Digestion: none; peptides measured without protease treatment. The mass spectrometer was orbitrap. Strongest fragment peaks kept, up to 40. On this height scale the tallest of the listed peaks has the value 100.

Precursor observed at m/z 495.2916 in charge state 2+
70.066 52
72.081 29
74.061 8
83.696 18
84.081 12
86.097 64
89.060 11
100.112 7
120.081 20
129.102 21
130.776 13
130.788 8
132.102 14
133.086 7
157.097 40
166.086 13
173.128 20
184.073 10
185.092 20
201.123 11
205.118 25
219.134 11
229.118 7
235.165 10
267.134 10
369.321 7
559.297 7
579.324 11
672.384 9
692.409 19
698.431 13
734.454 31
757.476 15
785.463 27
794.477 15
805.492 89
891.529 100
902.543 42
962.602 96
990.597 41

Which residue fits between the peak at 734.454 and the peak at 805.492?
Measured gap 71.038 versus residue mass 71.037: a match to alanine (A).

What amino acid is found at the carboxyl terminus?
Valine, V.

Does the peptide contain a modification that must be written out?
No, none to report.

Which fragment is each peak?
205.12 [y2 +SV], 734.45 [y6], 805.49 [y7 +A], 902.54 [y8 +P], 185.09 [b2 +SP], 559.30 [b5 +AFR], 672.38 [b6 +I], 785.46 [b7 +L], 157.10 [a2], 757.48 [a7], 173.13 [int. LS-CO], 201.12 [int. LS], 698.43 [int. PAFRIL], 70.07 [P immonium], 72.08 [V immonium], 86.10 [L/I immonium], 120.08 [F immonium]

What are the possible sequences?
SPAFRILSV
Probability correct: 0.99

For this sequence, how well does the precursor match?
Computed m/z 495.2926, giving -1.9 ppm error.